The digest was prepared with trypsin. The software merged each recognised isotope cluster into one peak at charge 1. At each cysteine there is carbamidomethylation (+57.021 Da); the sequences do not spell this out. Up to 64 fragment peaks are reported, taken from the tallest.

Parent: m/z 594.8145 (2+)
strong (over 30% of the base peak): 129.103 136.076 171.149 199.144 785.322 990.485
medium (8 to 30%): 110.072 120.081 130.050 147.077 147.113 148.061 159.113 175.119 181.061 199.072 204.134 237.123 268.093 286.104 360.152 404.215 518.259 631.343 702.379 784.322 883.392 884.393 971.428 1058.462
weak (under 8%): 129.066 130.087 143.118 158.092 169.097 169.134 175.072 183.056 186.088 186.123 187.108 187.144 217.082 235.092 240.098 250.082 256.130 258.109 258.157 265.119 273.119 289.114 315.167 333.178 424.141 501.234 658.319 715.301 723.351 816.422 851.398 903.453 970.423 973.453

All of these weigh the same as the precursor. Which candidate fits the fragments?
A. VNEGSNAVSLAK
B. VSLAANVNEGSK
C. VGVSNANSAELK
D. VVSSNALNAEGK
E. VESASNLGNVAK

Answer: D, VVSSNALNAEGK. Matched b and y ions per candidate: 1 for A, 2 for B, 1 for C, 11 for D and 1 for E.

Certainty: almost certain, 99%
Annotation: a2 at 171.149; y10 at 990.485; y1-H2O at 129.103; b2 at 199.144; y5 at 518.259; y2 at 204.134; y6 at 631.343; y4 at 404.215; int(SSNA) at 360.152; y7 at 702.379; y1 at 147.113; y8 at 816.422; y9 at 903.453; y3-H2O at 315.167; y1-NH3 at 130.087; y3 at 333.178; y2-NH3 at 187.108; y10-NH3 at 973.453; y5-NH3 at 501.234; y2-H2O at 186.123; int(SSN) at 289.114; int(AEG) at 258.109; int(SNA) at 273.119; int(AEG-H2O) at 240.098